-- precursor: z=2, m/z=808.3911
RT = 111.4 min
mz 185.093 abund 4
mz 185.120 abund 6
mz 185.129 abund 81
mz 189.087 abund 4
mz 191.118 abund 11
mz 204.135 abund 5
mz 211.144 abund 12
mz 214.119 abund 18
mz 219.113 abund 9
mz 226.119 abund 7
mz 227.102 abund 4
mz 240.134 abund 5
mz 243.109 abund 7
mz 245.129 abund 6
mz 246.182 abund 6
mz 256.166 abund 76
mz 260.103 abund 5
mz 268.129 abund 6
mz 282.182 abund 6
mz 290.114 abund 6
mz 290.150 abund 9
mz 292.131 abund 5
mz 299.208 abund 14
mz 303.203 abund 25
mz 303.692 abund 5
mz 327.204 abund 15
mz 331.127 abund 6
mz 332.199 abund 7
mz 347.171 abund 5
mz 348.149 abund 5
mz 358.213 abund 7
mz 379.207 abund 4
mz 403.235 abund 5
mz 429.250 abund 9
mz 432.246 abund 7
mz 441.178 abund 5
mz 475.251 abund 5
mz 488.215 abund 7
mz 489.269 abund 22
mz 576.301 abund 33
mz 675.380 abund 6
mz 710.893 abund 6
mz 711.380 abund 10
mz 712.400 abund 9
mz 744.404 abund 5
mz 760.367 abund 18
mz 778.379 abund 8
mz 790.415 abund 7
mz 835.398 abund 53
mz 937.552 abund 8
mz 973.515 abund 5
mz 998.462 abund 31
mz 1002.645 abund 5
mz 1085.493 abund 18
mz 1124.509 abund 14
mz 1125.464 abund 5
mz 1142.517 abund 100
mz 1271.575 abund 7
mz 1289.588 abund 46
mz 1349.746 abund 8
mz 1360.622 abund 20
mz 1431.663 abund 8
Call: LAAAFGSYGW[+15.9949]SGEGVK
Conf.: probable, 90%
Modified residues: oxidation on W10
Backbone bonds with an ion: 13 of 15
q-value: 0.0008
Protein: Rubredoxin:oxygen oxidoreductase, putative (CT2285, Q8KA83)
Residues: 339-354
Precursor neutral mass: 1614.768 Da
Residues whose order the peaks leave open: L1-A2, V15-K16
Fragment annotation:
mz 185.093 abund 4 ?
mz 185.120 abund 6 ?
mz 185.129 abund 81 b2
mz 189.087 abund 4 ?
mz 191.118 abund 11 int. AF-CO
mz 204.135 abund 5 ?
mz 211.144 abund 12 ?
mz 214.119 abund 18 int. AAA
mz 219.113 abund 9 int. AF
mz 226.119 abund 7 ?
mz 227.102 abund 4 ?
mz 240.134 abund 5 ?
mz 243.109 abund 7 ?
mz 245.129 abund 6 ?
mz 246.182 abund 6 y2
mz 256.166 abund 76 b3
mz 260.103 abund 5 int. GW[+15.9949]
mz 268.129 abund 6 ?
mz 282.182 abund 6 ?
mz 290.114 abund 6 int. W[+15.9949]S
mz 290.150 abund 9 int. AAF
mz 292.131 abund 5 int. FGS
mz 299.208 abund 14 a4
mz 303.203 abund 25 y3
mz 303.692 abund 5 ?
mz 327.204 abund 15 b4
mz 331.127 abund 6 int. SGEG
mz 332.199 abund 7 ?
mz 347.171 abund 5 int. AAFG
mz 348.149 abund 5 ?
mz 358.213 abund 7 ?
mz 379.207 abund 4 ?
mz 403.235 abund 5 ?
mz 429.250 abund 9 ?
mz 432.246 abund 7 y4
mz 441.178 abund 5 ?
mz 475.251 abund 5 ?
mz 488.215 abund 7 ?
mz 489.269 abund 22 y5
mz 576.301 abund 33 y6
mz 675.380 abund 6 ?
mz 710.893 abund 6 ?
mz 711.380 abund 10 ?
mz 712.400 abund 9 ?
mz 744.404 abund 5 ?
mz 760.367 abund 18 y7-H2O
mz 778.379 abund 8 y7
mz 790.415 abund 7 ?
mz 835.398 abund 53 y8
mz 937.552 abund 8 ?
mz 973.515 abund 5 ?
mz 998.462 abund 31 y9
mz 1002.645 abund 5 ?
mz 1085.493 abund 18 y10
mz 1124.509 abund 14 y11-H2O
mz 1125.464 abund 5 ?
mz 1142.517 abund 100 y11
mz 1271.575 abund 7 y12-H2O
mz 1289.588 abund 46 y12
mz 1349.746 abund 8 ?
mz 1360.622 abund 20 y13
mz 1431.663 abund 8 y14

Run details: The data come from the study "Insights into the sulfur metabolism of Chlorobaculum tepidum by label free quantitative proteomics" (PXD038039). Species sampled: Chlorobaculum tepidum TLS. Conditions of this sample: material: whole cell lysate; time: 40 hours post incubation. Enzyme: trypsin. The experiment used HCD for fragmentation.